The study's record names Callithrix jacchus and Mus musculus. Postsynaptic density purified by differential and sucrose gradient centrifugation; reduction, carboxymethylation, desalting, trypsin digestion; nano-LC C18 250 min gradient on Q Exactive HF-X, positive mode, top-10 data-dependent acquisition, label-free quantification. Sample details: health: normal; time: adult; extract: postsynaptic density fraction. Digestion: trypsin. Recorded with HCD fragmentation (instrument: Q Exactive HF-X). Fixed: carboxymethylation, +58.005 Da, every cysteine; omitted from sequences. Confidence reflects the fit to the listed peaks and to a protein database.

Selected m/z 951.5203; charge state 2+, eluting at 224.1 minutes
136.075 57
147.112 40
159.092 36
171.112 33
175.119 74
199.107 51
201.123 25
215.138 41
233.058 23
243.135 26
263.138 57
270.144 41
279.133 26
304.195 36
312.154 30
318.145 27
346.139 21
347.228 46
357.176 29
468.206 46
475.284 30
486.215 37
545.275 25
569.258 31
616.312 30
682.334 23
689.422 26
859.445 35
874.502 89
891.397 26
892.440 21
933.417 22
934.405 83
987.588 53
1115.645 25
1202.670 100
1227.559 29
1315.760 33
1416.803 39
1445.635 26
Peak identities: nothing assigned
Peptide: none found
Measured neutral mass: 1901.026 Da